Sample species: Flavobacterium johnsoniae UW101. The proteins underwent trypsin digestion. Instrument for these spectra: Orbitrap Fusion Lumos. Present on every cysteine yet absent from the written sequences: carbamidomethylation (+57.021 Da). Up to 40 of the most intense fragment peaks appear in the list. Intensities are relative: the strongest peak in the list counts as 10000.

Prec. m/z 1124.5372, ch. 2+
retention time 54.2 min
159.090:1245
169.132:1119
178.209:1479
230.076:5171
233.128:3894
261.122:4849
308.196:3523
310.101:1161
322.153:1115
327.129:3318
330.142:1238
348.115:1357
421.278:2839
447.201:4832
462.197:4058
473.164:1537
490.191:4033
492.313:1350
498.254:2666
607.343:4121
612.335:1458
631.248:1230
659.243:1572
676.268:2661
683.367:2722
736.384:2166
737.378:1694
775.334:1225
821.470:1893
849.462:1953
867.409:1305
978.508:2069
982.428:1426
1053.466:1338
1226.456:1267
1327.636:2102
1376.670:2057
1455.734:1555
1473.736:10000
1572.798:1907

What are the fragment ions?
159.09: imm. W | 230.08: b2 | 233.13: int PY-CO | 261.12: int PY | 308.20: int PPI | 310.10: b3-NH3 | 327.13: b3 | 421.28: int PPII | 447.20: int PYW | 462.20: a4 | 473.16: b4-NH3 | 490.19: b4 | 492.31: int PPIIA | 607.34: int PPIIAD | 659.24: b5-NH3 | 676.27: b5 | 737.38: y13++ | 775.33: b6 | 867.41: y7 | 982.43: y8 | 1053.47: y9 | 1376.67: y12 | 1455.73: y13-H2O | 1473.74: y13 | 1572.80: y14

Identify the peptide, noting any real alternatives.
1. DNPYWVPPIIADELESFDK, probability 99%

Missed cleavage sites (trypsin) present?
None.

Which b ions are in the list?
b2, b3, b4, b5 and b6.